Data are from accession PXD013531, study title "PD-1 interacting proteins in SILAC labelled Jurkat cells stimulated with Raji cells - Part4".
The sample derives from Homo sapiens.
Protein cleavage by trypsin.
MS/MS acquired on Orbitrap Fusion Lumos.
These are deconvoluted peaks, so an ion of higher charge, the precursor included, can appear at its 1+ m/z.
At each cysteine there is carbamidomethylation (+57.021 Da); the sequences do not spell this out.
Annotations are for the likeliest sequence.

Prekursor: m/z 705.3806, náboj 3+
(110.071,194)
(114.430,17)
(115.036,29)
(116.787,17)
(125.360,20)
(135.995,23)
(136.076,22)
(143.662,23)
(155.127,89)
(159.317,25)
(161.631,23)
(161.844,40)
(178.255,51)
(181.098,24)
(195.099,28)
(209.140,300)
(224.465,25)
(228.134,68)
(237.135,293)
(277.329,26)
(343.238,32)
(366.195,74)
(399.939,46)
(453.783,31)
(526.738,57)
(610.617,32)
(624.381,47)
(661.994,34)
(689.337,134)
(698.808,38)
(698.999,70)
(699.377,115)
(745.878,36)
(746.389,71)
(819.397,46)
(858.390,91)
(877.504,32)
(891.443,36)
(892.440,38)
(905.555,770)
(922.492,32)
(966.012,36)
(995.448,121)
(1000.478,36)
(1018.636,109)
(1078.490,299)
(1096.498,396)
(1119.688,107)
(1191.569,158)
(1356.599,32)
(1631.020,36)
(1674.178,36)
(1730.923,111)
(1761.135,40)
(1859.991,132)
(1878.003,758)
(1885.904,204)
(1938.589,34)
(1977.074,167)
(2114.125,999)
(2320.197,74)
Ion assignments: 155.13 y1, 624.38 y5, 905.56 y8, 1018.64 y9, 1119.69 y10, 1730.92 y16, 1878.00 y17, 1977.07 y18, 237.14 b2, 858.39 b8, 995.45 b9, 1096.50 b10, 689.34 b13++, 745.88 b14++, 1859.99 y17-H2O, 366.20 b3-H2O, 1078.49 b10-H2O, 1191.57 b11-H2O, 209.14 a2, 699.38 p-H2O+++, 2114.13 p, 228.13 int NL, 110.07 immonium H
Putative IDs:
1) HVFWGSGSHTLPALLENLK(+8.01) (confidence 99%)
PTMs: a heavy SILAC label on K19
Calculated monoisotopic mass: 2113.1200 Da
Error: -0.0 ppm
Backbone bonds with an ion: 10 of 18
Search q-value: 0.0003
Species: Homo sapiens
Measured neutral mass: 2113.120 Da
Order not fixed by the main ion series: W4-S8, P12-A13, L15-L18